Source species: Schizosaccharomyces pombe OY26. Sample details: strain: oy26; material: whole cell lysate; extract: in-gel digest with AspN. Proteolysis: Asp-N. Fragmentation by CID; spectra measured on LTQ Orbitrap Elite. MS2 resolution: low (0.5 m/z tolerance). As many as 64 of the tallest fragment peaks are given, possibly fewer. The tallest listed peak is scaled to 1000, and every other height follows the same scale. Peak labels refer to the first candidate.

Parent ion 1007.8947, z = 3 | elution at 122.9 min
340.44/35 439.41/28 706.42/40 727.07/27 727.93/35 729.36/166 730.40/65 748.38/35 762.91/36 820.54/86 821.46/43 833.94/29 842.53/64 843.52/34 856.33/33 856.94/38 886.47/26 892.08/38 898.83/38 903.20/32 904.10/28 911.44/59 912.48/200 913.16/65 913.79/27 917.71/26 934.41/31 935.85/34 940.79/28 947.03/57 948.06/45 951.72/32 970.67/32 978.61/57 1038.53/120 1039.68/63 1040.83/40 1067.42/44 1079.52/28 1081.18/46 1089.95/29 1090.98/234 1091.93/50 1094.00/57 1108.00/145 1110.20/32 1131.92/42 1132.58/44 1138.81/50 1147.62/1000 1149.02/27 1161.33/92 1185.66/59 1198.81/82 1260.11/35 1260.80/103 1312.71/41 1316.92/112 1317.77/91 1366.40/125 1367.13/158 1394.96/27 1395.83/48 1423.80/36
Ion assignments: y8 at 729.36, y9 at 842.53, y11 at 1038.53, y12 at 1198.81, b12 at 1312.71, b15++ at 820.54, b17++ at 912.48, b20++ at 1090.98, b21++ at 1147.62, b24++ at 1316.92, b25++ at 1366.40, y8 M+1 at 730.40, y9 M+1 at 843.52, y11 M+1 at 1039.68
Possible peptides:
* DKAVATRKLSEIVLDALC(cam)PVLPELVGGSA | 0.99
Mods: carbamidomethylation on C18
Formula: C133H229N35O42S
Monoisotopic mass: 3020.6580 Da
Error: +1.4 ppm
Backbone bonds with an ion: 8 of 28
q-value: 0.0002
Protein: Probable transketolase (SPBC2G5.05, Q9URM2)
Position in protein: 357-385
Precursor neutral mass: 3020.662 Da
Residues the ladder does not order: D1-I12, V13-D15, A16-L17, P19-V20, P22-L24, G26-A29